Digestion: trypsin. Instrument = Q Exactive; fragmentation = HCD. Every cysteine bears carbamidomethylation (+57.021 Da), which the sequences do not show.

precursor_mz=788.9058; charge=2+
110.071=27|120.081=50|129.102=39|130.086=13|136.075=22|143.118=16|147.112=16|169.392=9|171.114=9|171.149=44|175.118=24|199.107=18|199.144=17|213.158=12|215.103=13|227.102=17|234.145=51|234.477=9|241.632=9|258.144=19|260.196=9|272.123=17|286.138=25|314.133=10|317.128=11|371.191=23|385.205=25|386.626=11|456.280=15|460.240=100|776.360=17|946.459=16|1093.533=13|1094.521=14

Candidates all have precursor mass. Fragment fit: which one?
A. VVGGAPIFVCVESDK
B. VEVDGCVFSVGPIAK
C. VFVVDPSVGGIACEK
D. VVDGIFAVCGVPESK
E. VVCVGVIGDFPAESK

VVDGIFAVCGVPESK, labeled D. The matched b and y ions number 2 for A, 1 for B, 1 for C, 8 for D and 3 for E.

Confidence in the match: very high
Explained peaks:
mz,ion
120.081,Imm-F
129.102,y1-H2O
130.086,y1-NH3
143.118,internal GI-CO
147.112,y1
171.114,internal GI
171.149,a2
199.107,internal PE-CO
199.144,b2
215.103,internal VD
227.102,internal PE
234.145,y2
272.123,internal VDG
286.138,internal DGI
314.133,internal PES
317.128,internal VCG
371.191,b4
385.205,internal VDGI
460.240,y4
776.360,y7
946.459,y9
1093.533,y10